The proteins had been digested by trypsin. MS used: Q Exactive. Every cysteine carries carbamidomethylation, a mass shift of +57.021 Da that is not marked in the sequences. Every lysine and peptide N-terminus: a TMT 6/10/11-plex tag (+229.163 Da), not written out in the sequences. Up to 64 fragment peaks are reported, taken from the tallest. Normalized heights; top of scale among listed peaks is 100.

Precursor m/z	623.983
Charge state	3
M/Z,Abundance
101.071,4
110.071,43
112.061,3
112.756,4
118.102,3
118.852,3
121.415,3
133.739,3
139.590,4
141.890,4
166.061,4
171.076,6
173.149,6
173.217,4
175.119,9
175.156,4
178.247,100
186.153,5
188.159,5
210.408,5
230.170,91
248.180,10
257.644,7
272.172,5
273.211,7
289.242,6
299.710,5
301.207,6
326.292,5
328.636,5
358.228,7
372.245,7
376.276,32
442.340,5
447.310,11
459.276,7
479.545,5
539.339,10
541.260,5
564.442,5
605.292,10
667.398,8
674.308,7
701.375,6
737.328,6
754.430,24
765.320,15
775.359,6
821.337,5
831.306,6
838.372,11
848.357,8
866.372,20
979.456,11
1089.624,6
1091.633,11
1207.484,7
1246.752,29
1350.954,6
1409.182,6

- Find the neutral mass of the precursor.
  1868.927 Da, obtained as 3 × (m/z − 1.00728).

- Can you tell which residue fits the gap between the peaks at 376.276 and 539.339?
  Taking the difference yields 163.063, in agreement with tyrosine (Y), residue mass 163.063.

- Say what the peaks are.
  immonium Q 101.071; immonium H 110.071; cleaved tag 230.170; b1 358.228; y1 376.276; y2 539.339; b3 605.292; y4 667.398; a4 737.328; y5 754.430; b4 765.320; a5 838.372; b5-H2O 848.357; b5 866.372; b6 979.456

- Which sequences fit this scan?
  QCSCTLHSGAYK, probability 0.99

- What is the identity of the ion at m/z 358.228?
  Peak m/z 358.228 -> b1: the first residue (Q), charge 1+.

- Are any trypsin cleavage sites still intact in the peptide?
  No.